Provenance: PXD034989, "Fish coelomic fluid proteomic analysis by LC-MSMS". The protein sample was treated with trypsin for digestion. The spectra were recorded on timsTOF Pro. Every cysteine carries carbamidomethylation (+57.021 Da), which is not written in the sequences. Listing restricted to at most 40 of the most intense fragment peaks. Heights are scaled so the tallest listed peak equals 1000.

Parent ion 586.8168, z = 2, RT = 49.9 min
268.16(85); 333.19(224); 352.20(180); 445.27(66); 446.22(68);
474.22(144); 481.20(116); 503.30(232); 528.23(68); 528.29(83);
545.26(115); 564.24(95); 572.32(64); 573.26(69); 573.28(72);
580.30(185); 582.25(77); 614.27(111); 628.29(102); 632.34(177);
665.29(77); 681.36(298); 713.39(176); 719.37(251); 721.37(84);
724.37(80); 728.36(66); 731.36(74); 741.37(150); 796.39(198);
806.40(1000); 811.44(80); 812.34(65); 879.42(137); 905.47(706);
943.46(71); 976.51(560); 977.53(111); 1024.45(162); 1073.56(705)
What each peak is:
* 268.16 = b3
* 333.19 = y2
* 503.30 = y4
* 632.34 = y5
* 719.37 = y6
* 806.40 = y7
* 905.47 = y8
* 976.51 = y9
* 1073.56 = y10
Peptide candidates:
1. VPAVSSEGLWK | 99%
PTMs: none
Theoretical neutral mass: 1171.6237 Da
Error: -4.0 ppm
Share of listed intensity explained: 53%
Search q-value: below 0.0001
Neutral mass: 1171.619 Da
Residues the ladder does not order: G8-L9, W10-K11